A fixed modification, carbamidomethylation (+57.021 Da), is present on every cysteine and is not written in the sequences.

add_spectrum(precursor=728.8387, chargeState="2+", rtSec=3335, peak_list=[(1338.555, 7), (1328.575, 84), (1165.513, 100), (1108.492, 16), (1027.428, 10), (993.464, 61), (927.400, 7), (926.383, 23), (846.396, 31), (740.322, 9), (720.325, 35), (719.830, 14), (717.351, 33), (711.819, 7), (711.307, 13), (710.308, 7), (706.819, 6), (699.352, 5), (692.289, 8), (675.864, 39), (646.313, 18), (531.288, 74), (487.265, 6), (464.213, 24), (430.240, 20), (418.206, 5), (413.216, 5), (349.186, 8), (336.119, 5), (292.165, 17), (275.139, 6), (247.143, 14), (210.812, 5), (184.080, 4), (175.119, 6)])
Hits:
1. KYGDFEADTPTGR	99%
Mods: none; Elemental formula: C63H93N17O23; Calculated mass: 1455.6630 Da; Explained intensity: 82%; Source protein: Transketolase (tkt, O67642); Order taken from the database: P10-G12
Peaks accounted for:
* 175.119 = y1
* 430.240 = y4
* 531.288 = y5
* 646.313 = y6
* 717.351 = y7
* 846.396 = y8
* 993.464 = y9
* 1108.492 = y10
* 1165.513 = y11
* 1328.575 = y12
* 292.165 = b2
* 349.186 = b3
* 464.213 = b4
* 740.322 = b6
* 926.383 = b8
* 1027.428 = b9
* 413.216 = y4-NH3
* 275.139 = b2-NH3
* 719.830 = parent-H2O++
* 720.325 = parent-NH3++
* 336.119 = int(YGD)

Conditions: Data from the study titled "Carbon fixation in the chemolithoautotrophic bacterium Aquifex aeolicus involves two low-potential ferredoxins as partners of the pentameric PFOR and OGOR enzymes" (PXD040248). The sample was taken from Aquifex aeolicus. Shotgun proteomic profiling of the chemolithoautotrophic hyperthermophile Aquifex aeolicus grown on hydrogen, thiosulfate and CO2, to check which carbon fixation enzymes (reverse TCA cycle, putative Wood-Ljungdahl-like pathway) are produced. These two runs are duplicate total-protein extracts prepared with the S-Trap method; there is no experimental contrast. Sample details: strain: VF5; material: cells; medium: SME mineral medium with H2/CO2 and thiosulfate; time: late exponential phase; extract: soluble fraction. The protease used was trypsin. Fragmentation: HCD; instrument: Q Exactive.